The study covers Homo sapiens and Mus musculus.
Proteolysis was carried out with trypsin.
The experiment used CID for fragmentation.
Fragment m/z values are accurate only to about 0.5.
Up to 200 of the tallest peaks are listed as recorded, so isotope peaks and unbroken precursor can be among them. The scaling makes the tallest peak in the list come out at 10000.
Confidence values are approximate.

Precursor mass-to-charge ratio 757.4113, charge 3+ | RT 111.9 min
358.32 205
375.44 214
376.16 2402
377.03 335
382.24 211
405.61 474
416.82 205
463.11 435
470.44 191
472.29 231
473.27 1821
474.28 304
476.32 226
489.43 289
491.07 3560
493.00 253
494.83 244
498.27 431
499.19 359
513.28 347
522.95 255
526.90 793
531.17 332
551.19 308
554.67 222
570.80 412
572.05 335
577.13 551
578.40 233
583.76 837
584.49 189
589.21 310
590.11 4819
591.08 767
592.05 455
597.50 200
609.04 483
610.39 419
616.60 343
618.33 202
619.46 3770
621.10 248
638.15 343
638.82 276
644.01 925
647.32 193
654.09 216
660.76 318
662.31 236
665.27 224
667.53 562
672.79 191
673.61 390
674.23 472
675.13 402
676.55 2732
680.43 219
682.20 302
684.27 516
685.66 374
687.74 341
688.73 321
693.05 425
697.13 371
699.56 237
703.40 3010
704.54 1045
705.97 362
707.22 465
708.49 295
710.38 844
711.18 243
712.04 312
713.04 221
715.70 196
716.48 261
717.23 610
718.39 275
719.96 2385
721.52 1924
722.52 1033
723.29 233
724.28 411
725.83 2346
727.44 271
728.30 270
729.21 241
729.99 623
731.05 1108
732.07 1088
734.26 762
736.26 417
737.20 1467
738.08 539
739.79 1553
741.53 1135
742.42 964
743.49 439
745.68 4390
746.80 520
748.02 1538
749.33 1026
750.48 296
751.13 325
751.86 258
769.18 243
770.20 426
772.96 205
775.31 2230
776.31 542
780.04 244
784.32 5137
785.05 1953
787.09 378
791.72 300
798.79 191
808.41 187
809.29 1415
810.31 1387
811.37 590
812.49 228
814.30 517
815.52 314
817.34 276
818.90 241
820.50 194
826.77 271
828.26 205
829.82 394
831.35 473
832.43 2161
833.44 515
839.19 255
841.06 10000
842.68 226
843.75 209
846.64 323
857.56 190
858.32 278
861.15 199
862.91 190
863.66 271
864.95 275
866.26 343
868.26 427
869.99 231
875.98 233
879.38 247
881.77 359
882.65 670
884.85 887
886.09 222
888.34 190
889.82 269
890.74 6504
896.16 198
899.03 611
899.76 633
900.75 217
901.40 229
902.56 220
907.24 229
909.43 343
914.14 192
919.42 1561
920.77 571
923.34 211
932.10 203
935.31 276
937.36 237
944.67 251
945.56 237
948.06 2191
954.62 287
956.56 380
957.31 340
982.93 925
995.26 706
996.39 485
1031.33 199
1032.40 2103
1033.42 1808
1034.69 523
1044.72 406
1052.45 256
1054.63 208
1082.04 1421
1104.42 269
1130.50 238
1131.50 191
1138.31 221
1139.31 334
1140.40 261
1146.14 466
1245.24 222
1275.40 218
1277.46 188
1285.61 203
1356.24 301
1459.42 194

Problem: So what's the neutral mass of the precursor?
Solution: With 1.00728 as the proton mass, (m/z − 1.00728) × 3 = 2269.212 Da.

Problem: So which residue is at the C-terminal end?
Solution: That is lysine (K).

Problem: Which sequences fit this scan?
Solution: (tmt)-EHLTVWGNANSEIVDK(tmt) (prob. 99%)

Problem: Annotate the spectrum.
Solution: y1 = 376.16; y1 iso1 = 377.03; y2-H2O = 473.27; y2-H2O iso1 = 474.28; y2 = 491.07; b8^2 = 583.76; y3 = 590.11; y3 iso1 = 591.08; b9^2 = 619.46; b10^2 = 676.55; y4 = 703.40; y4 iso1 = 704.54; b4 = 710.38; b4 iso1 = 711.18; b11^2 = 719.96; b12-H2O^2 = 775.31; b12^2 = 784.32; b5 = 809.29; y5 = 832.43; y5 iso1 = 833.44; b13^2 = 841.06; b14^2 = 890.74; y6 = 919.42; b15^2 = 948.06; y7 = 1033.42; b7 = 1052.45

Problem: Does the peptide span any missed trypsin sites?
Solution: Zero.

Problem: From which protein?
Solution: Lysophospholipase D GDPD1 (Gdpd1, Q9CRY7, Mus musculus), residues 173 to 188.